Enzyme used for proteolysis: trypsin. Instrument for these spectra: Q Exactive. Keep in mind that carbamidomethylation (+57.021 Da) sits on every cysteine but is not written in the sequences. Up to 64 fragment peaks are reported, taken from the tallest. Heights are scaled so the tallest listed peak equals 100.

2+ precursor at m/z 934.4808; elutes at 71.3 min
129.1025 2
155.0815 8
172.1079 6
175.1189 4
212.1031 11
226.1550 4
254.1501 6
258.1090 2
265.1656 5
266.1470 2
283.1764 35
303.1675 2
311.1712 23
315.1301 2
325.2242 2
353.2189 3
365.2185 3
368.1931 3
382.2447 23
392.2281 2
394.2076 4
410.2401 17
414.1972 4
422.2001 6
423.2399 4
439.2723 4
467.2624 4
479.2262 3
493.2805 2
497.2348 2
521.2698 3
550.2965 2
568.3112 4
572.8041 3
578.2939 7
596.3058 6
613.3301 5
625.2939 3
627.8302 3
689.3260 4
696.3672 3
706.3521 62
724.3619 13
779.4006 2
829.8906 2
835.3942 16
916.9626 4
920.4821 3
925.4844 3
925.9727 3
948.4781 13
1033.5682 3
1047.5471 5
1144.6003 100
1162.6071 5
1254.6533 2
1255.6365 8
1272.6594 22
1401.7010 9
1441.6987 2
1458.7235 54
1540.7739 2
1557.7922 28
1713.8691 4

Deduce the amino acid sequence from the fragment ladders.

Precursor neutral mass is 1866.947 Da (m/z 934.4808, charge state 2+).

For the y series, read from the C-terminus and start from water plus a proton (19.018):
y1 175.1189: +156.1011 = R
y3 423.2399: +248.1210 = tentatively F + T, order unknown
y? 706.3521: +283.1122 = tentatively P + W, order unknown
y? 835.3942: +129.0421 = E
y? 948.4781: +113.0839 = L/I
y? 1047.5471: +99.0690 = V
y? 1144.6003: +97.0532 = P
y? 1272.6594: +128.0591 = Q
y? 1401.7010: +129.0416 = E
y? 1458.7235: +57.0225 = G
y? 1557.7922: +99.0687 = V
y? 1713.8691: +156.0769 = tentatively G + V, order unknown
Remaining mass between the last y ion and MH+: 154.09 = tentatively G + P, order unknown

The b series is read from the N-terminus and starts from a proton (1.007):
b2 155.0815: +154.0742 = tentatively G + P, order unknown
b3 212.1031: +57.0216 = G
b4 311.1712: +99.0681 = V
b5 410.2401: +99.0689 = V
b6 467.2624: +57.0223 = G
b7 596.3058: +129.0434 = E
b8 724.3619: +128.0561 = Q
b10 920.4821: +196.1202 = tentatively P + V, order unknown
b11 1033.5682: +113.0861 = L/I
b12 1162.6071: +129.0389 = E

What the steps support is <gap 154.0742>GVVGEQPVLE<gap 283.1122><gap 248.1210>R; they leave the rest open. Mass does not tell L from I, so L stands for either.

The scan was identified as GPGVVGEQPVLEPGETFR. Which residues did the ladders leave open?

The gap of 154.0742 is GP, calculated 154.074.
The gap of 283.1122 is PGE, calculated 283.117.
The gap of 248.1210 is TF, calculated 248.116.
The whole peptide comes to 1866.948 Da, against 1866.947 measured.

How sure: secure
Fragment assignments:
mz,ion
155.0815,b2
175.1189,y1
212.1031,b3
254.1501,internal PGV
258.1090,internal EQ
283.1764,a4
311.1712,b4
315.1301,internal GEQ
353.2189,internal PGVV
382.2447,a5
392.2281,b5-H2O
410.2401,b5
414.1972,internal VGEQ
423.2399,y3
467.2624,b6
568.3112,a7
572.8041,y10++
578.2939,b7-H2O
596.3058,b7
627.8302,y11-H2O++
689.3260,y6-NH3
696.3672,a8
706.3521,y6
724.3619,b8
779.4006,y14++
835.3942,y7
920.4821,b10
925.4844,p-H2O++
925.9727,p-NH3++
948.4781,y8
1033.5682,b11
1047.5471,y9
1144.6003,y10
1162.6071,b12
1254.6533,y11-H2O
1255.6365,y11-NH3
1272.6594,y11
1401.7010,y12
1441.6987,y13-NH3
1458.7235,y13
1540.7739,y14-NH3
1557.7922,y14
1713.8691,y16